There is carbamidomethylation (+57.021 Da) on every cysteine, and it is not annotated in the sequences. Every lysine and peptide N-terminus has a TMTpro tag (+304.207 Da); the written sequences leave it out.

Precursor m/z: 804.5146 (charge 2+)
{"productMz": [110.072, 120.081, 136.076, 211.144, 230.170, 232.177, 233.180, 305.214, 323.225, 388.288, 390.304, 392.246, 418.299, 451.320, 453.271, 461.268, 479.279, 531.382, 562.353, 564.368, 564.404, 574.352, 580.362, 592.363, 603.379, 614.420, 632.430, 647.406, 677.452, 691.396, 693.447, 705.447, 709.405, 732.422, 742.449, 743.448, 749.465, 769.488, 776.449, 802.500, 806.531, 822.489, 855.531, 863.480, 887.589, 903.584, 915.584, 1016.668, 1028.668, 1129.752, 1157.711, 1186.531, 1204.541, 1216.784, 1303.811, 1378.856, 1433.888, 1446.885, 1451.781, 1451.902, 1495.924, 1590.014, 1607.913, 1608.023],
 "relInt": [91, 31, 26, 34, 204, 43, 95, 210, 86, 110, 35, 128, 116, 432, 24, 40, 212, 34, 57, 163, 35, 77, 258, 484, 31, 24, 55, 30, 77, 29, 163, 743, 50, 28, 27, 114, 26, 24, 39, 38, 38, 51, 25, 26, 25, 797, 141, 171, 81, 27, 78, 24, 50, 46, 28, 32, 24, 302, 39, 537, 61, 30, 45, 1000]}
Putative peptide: SSILPLLEK (99%)
Calculated mass: 1607.0155 Da
Cleavages seen: 8 of 8
From protein: glycogenin glucosyltransferase (GYG2, A0A9F2QZA6)
Residues: 258-266
Taxon: Python bivittatus
Order taken from the database: none
Assignments: 451.32 y1 | 580.36 y2 | 693.45 y3 | 806.53 y4 | 903.58 y5 | 1016.67 y6 | 1129.75 y7 | 1216.78 y8 | 392.25 b1 | 479.28 b2 | 592.36 b3 | 705.45 b4 | 802.50 b5 | 915.58 b6 | 1028.67 b7 | 1157.71 b8 | 562.35 y2-18 | 461.27 b2-18 | 574.35 b3-18 | 564.37 a3 | 677.45 a4 | 887.59 a6 | 1608.02 precursor | 211.14 internal-LP | 453.27 internal-PLLE | 305.21 tag ion

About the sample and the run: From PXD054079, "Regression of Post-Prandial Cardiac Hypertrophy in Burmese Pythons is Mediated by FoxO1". Material from Python bivittatus was analysed. Recorded for this sample: material: heart ventricle tissue; mixed: pooled feeding timepoints (TMT multiplex). Proteolytic enzyme: trypsin. MS instrument: Q Exactive HF-X. These are deconvoluted peaks, so an ion of higher charge, the precursor included, can appear at its 1+ m/z.